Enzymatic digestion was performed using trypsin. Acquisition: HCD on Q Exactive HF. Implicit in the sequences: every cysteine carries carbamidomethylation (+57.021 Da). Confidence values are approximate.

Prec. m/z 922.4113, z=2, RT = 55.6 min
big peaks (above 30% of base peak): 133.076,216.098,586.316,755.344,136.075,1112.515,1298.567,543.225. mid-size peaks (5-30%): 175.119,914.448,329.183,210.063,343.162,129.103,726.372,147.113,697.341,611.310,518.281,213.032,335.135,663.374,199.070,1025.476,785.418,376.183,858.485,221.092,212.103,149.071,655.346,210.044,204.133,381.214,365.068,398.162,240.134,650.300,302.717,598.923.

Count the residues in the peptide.
Its length is 17 residues.

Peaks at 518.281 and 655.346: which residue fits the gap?
A difference of 137.065 is observed; it matches histidine (H), residue mass 137.059.

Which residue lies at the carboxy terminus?
K = lysine.

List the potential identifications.
YGNPNGEGDDVAHLEEK - 99%

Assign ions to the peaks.
y1-18 at 129.103, immonium Y at 136.075, y1 at 147.113, b2 at 221.092, b3 at 335.135, y4 at 518.281, y5 at 655.346, y6 at 726.372, y14^2 at 755.344, y10 at 1112.515

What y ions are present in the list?
y1, y4, y5, y6, y10 and y14.

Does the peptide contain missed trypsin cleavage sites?
Zero missed sites.